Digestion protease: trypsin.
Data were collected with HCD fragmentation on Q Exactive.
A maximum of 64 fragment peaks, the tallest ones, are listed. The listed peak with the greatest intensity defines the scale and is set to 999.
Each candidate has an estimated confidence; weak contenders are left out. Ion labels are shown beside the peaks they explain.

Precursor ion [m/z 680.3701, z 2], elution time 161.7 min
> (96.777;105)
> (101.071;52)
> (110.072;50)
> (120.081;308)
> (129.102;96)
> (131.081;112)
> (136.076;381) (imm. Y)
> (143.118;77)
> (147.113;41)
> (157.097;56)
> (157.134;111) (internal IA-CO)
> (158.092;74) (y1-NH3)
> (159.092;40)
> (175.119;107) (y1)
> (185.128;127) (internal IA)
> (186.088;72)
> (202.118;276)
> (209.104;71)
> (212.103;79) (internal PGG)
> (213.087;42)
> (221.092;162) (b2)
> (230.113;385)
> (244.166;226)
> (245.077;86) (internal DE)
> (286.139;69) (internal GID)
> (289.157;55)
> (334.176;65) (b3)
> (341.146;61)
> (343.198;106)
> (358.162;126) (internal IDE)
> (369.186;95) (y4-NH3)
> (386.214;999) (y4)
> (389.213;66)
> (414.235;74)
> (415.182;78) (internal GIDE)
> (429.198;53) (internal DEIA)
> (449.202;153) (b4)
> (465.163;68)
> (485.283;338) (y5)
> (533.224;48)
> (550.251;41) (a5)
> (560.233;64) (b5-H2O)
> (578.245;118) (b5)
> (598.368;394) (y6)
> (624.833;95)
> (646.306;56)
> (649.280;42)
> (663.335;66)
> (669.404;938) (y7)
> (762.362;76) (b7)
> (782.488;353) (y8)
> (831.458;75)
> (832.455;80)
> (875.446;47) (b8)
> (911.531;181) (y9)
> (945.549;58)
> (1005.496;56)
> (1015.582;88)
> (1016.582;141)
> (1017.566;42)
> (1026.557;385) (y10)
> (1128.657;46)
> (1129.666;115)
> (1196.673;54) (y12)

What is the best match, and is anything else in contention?
YGIDEIALVPGGR, 99%

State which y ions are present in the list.
y1, y4, y5, y6, y7, y8, y9, y10 and y12.

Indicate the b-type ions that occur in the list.
b2, b3, b4, b5, b7 and b8.